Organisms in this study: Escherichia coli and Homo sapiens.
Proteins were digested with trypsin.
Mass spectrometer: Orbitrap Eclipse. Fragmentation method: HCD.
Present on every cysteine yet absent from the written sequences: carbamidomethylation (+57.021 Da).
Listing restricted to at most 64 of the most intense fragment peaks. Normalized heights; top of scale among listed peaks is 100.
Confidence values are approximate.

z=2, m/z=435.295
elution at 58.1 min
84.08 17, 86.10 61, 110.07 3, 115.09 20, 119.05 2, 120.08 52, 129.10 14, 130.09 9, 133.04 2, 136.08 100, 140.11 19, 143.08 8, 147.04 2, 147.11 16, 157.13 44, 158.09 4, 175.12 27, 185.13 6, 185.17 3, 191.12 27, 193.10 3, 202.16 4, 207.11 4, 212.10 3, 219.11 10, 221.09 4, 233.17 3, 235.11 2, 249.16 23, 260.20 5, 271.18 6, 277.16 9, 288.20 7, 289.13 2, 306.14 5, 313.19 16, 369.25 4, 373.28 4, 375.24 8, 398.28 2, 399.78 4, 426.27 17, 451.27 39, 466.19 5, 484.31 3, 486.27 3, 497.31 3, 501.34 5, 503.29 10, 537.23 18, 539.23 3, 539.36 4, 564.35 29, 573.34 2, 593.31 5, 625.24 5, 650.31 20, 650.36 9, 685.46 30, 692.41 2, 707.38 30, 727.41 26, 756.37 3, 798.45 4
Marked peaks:
147.11 → y1 +K
260.20 → y2 +I
373.28 → y3 +I
501.34 → y4 +Q
685.46 → y5 +K(+56.03)
399.78 → y6++ +I
185.13 → b2 +AI
369.25 → b3 +K(+56.03)
497.31 → b4 +Q
249.16 → b4++
129.10 → y1-H2O
130.09 → y1-NH3
484.31 → y4-NH3
157.13 → a2
426.27 → internal IK(+56.03)Q
539.36 → internal IK(+56.03)QI
84.08 → imm K-NH3
86.10 → imm L/I
Likeliest peptide: AIK(+56.03)QIIK (90%)
Molecular formula: C41H76N10O10
Theoretical neutral mass: 868.5746 Da
Explained intensity: 32%
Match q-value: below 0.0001
Observed mass: 868.575 Da